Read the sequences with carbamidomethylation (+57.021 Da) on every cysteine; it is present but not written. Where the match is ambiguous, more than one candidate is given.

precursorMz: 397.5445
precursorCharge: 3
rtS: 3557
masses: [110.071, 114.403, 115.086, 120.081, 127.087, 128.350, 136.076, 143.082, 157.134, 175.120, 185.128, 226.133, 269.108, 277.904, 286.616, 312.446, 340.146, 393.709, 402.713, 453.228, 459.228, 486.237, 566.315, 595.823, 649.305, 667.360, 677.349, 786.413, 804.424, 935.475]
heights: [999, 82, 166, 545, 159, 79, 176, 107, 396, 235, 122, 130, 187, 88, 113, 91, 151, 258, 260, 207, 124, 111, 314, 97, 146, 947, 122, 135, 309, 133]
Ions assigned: 175.120: y1 +R | 453.228: y3 +FM | 566.315: y4 +L | 667.360: y5 +T | 804.424: y6 +H | 402.713: y6^2 | 935.475: y7 +M | 185.128: b2 +LA | 786.413: y6-18 | 393.709: y6-18^2 | 459.228: y7-18^2 | 157.134: a2 | 115.086: int. AA-28 | 143.082: int. AA | 269.108: int. MH | 340.146: int. AMH | 110.071: Imm-H | 120.081: Imm-F
Best hit: LAAMHTLFMR [almost certain, 99%]
Mods: none; Calculated monoisotopic mass: 1189.6100 Da; Error: +1.4 ppm; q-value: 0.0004; Taxon: Homo sapiens; Stretches of unproven order: L1-A2, F8-M9

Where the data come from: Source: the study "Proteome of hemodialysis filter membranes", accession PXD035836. The sample is from Homo sapiens. Sample conditions: material: hemodialysis membrane eluate; clinical group: end stage renal disease; treatment: hemodialysis; extract: chaotropic buffer elution; time: day 5; method: Orbitrap Exploris 480 with FAIMS. The enzyme used for digestion was trypsin. The fragments were produced by HCD.